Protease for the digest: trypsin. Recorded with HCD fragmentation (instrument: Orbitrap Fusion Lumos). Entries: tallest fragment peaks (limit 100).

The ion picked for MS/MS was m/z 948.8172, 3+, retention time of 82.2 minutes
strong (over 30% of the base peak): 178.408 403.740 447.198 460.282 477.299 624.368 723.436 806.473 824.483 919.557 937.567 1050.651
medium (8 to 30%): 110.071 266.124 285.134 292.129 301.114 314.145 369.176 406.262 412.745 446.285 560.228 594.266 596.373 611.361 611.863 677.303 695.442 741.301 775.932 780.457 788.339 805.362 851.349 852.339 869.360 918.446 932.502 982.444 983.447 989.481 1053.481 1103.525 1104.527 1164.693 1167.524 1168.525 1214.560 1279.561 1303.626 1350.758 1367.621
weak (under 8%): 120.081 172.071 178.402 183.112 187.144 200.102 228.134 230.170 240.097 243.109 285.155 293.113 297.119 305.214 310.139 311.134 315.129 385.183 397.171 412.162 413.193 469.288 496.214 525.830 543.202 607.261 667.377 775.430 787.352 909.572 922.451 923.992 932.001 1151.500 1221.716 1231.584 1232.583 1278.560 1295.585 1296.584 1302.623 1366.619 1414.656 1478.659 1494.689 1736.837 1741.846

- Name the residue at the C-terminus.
  Tyrosine, symbol Y.

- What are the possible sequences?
  [+304.2071]-TAFVTLLNGEQAQNAIQM[+15.9949]FHQY, probability 99%

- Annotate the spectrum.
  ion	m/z
Imm-H	110.07
Imm-F	120.08
internal-NG	172.07
internal-QA	200.10
internal-LN	228.13
internal-QN	243.11
internal-HQ	266.12
internal-FH	285.13
internal-LNG	285.16
y2-H2O	292.13
y2-NH3	293.11
internal-GEQ-H2O	297.12
internal-NGE	301.11
cleaved tag	305.21
y2	310.14
internal-AQN	314.15
internal-GEQ	315.13
internal-AQNA	385.18
b1	406.26
internal-FHQ	413.19
y3	447.20
b2	477.30
internal-QM[+15.9949]FH	560.23
y4	594.27
a3	596.37
b3	624.37
y5-CH4SO	677.30
a4	695.44
b4	723.44
y5	741.30
y6-CH4SO	805.36
b5-H2O	806.47
b5	824.48
y6-NH3	852.34
y6	869.36
a6	909.57
y7-CH4SO	918.45
b6-H2O	919.56
b6	937.57
y7	982.44
y7 iso1	983.45
y8-CH4SO	989.48
b7	1050.65
y8	1053.48
y9-CH4SO	1103.53
y9-CH4SO iso1	1104.53
b8	1164.69
y9	1167.52
y9 iso1	1168.53
b9	1221.72
y10-CH4SO	1231.58
y10-CH4SO iso1	1232.58
y10-NH3	1278.56
y10-NH3 iso1	1279.56
y10	1295.59
y10 iso1	1296.58
y11-CH4SO	1302.62
y11-CH4SO iso1	1303.63
b10	1350.76
y11	1366.62
y11 iso1	1367.62
y12	1494.69

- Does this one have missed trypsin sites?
  No missed cleavages.

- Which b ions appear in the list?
  b1, b2, b3, b4, b5, b6, b7, b8, b9 and b10.